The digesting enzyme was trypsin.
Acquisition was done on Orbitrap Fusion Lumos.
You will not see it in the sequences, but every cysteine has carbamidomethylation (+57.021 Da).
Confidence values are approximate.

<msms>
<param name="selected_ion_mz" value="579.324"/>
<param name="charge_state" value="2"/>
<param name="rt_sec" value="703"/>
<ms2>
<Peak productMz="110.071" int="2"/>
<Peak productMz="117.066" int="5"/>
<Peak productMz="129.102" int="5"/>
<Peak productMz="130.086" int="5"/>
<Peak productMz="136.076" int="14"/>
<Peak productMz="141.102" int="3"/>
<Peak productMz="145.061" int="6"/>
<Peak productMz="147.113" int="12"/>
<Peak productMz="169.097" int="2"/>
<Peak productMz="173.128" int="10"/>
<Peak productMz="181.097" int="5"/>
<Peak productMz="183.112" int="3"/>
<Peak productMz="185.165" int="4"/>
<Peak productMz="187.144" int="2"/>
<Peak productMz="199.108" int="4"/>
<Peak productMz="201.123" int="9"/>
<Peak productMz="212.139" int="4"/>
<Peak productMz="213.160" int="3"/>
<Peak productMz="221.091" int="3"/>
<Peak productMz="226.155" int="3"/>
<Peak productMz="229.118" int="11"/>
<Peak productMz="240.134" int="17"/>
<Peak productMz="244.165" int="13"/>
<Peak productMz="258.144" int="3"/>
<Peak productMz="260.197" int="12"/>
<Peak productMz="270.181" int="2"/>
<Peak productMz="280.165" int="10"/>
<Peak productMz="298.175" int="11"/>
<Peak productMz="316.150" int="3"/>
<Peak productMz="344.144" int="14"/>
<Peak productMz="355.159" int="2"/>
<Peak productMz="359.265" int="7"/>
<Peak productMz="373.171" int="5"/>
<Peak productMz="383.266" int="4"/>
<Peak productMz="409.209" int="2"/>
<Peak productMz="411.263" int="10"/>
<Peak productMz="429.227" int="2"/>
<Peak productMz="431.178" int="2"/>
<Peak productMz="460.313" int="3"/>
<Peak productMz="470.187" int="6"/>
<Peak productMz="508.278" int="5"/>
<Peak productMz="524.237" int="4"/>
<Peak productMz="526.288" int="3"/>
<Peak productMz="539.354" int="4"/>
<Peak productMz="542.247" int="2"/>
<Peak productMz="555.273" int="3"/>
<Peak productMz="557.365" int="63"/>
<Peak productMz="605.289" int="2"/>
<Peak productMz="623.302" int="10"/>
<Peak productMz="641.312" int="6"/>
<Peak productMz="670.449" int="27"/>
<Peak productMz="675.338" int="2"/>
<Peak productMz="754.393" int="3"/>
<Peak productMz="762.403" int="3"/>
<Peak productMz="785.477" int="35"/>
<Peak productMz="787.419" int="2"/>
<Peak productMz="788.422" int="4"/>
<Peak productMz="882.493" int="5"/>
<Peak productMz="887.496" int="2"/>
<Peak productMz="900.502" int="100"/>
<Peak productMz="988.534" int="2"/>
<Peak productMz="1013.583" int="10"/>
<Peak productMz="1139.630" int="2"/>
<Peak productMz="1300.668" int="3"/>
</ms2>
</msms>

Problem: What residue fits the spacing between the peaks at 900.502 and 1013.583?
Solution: A residue mass of 113.084, that of leucine or isoleucine (L/I), matches the observed gap of 113.081.

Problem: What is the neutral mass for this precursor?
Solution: Multiplying (m/z − 1.00728) by 2 gives a neutral mass of 1156.633 Da.

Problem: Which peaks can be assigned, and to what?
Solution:
ion	m/z
a2	117.066
y1-H2O	129.102
y1-NH3	130.086
b2	145.061
y1	147.113
int(SI-CO)	173.128
int(PT-H2O)	181.097
int(SI-H2O)	183.112
int(VL-CO)	185.165
int(PT)	199.108
int(SI)	201.123
int(VL)	213.160
int(ID)	229.118
b3-H2O	240.134
b3	258.144
y2	260.197
y5-H2O^2	270.181
int(PTV-H2O)	280.165
int(PTV)	298.175
int(SID)	316.150
int(IDD)	344.144
b4-H2O	355.159
y3	359.265
b4	373.171
int(SIDD)	431.178
y4	460.313
b5-H2O	470.187
y5-H2O	539.354
y5	557.365
y6	670.449
y7	785.477
y8-H2O	882.493
y8	900.502
y9	1013.583

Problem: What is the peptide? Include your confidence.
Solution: GSIDDLPTVLK (almost certain)